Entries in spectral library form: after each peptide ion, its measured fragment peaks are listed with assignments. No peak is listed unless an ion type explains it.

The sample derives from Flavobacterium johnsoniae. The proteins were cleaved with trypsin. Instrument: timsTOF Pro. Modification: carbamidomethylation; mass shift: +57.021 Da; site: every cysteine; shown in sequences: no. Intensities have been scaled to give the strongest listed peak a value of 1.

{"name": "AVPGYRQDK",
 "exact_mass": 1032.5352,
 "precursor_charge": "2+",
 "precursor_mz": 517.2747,
 "peak_mz": [423.219,423.712,481.753,692.333,709.358,748.376,749.360,766.386,846.414,863.440],
 "int": [0.015,0.046,0.043,0.015,0.017,0.013,0.071,0.174,0.015,1.000],
 "annotation": ["y7-H2O++","y7-NH3++","y8++","y5-NH3","y5","y6-H2O","y6-NH3","y6","y7-NH3","y7"]}
ID confidence: confident, 99%

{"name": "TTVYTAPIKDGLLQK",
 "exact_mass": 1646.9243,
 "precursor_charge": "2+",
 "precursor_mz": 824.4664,
 "peak_mz": [284.162,465.237,506.311,548.272,558.357,566.278,619.309,637.320,714.412,742.911,815.966,1011.619,1082.652,1183.711,1260.700,1346.775,1445.834,1647.931],
 "int": [0.048,0.025,0.021,0.040,0.036,0.032,0.032,0.017,0.013,0.010,0.013,0.075,0.084,0.054,0.023,0.024,0.028,1.000],
 "annotation": ["b3-H2O","b4","y9++","b5-H2O","y5","b5","b6-H2O","b6","y13-H2O++","b14-NH3++","precursor-NH3++","y9","y10","y11","b12","y12","y13","precursor"]}
ID confidence: confident, 99%

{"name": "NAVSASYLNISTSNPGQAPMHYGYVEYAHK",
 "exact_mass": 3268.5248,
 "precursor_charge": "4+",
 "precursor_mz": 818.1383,
 "peak_mz": [285.153,354.174,372.183,513.237,693.317,806.409,902.429,920.452,966.463,1033.530,1110.499,1120.564,1129.534,1203.580,1232.568,1494.680,1565.732,1847.857,1961.889,2030.938,2048.931,2149.977,2219.981,2237.011,2350.083,2447.110,2559.231,2969.333,2985.389,3066.434,3084.470],
 "int": [0.073,0.053,0.029,0.030,0.056,0.065,0.031,0.195,0.037,0.080,0.071,0.045,0.040,0.049,0.118,0.058,0.050,1.000,0.197,0.100,0.227,0.395,0.051,0.778,0.130,0.071,0.030,0.154,0.073,0.032,0.082],
 "annotation": ["b3","b4-H2O","b4","b6-NH3","b7","b8","b9-H2O","b9","y8","b10","y20-NH3++","b11","y9","b12-H2O","y22++","y12","y13","y16","y17","y18-H2O","y18","y19","y20-NH3","y20","y21","y22-NH3","y23-H2O","b28-NH3","y27","y28-H2O","y28"]}
ID confidence: confident, 99%